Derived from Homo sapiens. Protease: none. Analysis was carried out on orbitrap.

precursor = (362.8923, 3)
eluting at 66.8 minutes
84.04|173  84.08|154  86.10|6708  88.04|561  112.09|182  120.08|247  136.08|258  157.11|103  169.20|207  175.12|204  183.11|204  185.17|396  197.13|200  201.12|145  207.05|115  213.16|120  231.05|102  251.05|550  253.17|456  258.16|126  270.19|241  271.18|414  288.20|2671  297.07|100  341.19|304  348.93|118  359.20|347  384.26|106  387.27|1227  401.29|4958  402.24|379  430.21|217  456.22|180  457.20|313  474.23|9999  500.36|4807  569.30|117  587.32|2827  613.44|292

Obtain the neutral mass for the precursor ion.
Taking the proton mass 1.00728 off the m/z and then multiplying by 3 gives 1085.655 Da.

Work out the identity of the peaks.
474.23 [b4] | 86.10 [L/I immonium] | 401.29 [y3] | 500.36 [y4] | 587.32 [b5] | 288.20 [y2] | 88.04 [D immonium] | 271.18 [y2-NH3] | 185.17 [int(IV-CO)] | 359.20 [b3] | 457.20 [b4-NH3] | 341.19 [b3-H2O] | 613.44 [y5] | 270.19 [y2-H2O] | 112.09 [R-NH3 immonium] | 456.22 [b4-H2O] | 258.16 [b2] | 213.16 [int(IV)] | 569.30 [b5-H2O] | 384.26 [y3-NH3]

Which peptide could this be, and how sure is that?
RTTDIVIRI
Confidence: 99%
Competing matches: none

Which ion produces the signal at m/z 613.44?
The ion y5 gives the peak at m/z 613.44; it corresponds to the last 5 residues (IVIRI), charge 1+.

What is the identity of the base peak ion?
At m/z 474.23 the ion is b4, which denotes the first 4 residues (RTTD), charge 1+.

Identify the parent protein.
(E3-independent) E2 ubiquitin-conjugating enzyme (UBE2O, Q9C0C9), residues 654 to 662.

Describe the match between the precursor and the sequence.
The deviation from the calculated m/z of 362.8925 is -0.6 ppm.